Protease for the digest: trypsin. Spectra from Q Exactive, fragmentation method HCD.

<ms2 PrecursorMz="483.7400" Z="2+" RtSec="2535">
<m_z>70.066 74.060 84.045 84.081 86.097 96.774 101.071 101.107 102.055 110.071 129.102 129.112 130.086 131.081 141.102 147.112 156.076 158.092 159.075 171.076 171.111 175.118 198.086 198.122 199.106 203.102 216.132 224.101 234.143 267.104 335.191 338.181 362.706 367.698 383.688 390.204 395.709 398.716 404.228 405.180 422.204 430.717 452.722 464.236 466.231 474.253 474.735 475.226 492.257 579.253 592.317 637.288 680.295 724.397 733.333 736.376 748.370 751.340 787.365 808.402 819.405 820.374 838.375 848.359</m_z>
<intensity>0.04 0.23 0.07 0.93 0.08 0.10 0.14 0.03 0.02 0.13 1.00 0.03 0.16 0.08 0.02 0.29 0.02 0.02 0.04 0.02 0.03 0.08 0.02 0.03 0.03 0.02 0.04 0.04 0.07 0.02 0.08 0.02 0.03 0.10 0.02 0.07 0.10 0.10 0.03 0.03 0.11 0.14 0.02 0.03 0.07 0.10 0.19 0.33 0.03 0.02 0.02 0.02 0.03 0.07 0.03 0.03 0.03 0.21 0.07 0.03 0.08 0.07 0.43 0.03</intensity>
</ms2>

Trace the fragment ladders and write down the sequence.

The neutral mass is 965.465 Da for the 2+ precursor at m/z 483.7400.

y series, C-terminal end first, starting from the mass of water plus a proton (19.018):
y1 147.112: +128.094 = K
y2 234.143: +87.031 = S
y3 335.191: +101.048 = T
y4 464.236: +129.045 = E
y5 579.253: +115.017 = D
y7 751.340: +172.087 = maybe A + T; order not shown
y8 838.375: +87.035 = S
Between the last y ion and the whole peptide (MH+): 128.10 = K

Starting from a proton (1.007), the b series reads from the N-terminus:
b2 216.132: +215.125 = maybe K + S; order not shown
b ion 733.333: +517.201 = a gap, not read here
b ion 820.374: +87.041 = S
Spacing between the final b ion and MH+ minus water: 128.09 = K

What the steps support is KS[172.087 Da]DETSK; they leave the rest open.

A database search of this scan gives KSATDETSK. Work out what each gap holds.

172.087: AT, 172.085 by calculation
Total: 965.467 Da calculated, 965.465 Da from the precursor.

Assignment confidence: 99%
Ion assignments:
74.060 → immonium T
84.045 → immonium E-H2O
84.081 → immonium K-NH3
101.107 → a1+
102.055 → immonium E
129.102 → y1-H2O+
130.086 → y1-NH3+
147.112 → y1+
198.122 → b2-H2O+
199.106 → b2-NH3+
216.132 → b2+
234.143 → y2+
335.191 → y3+
464.236 → y4+
474.735 → p-H2O++
475.226 → p-NH3++
579.253 → y5+
733.333 → b7+
751.340 → y7+
820.374 → b8+
838.375 → y8+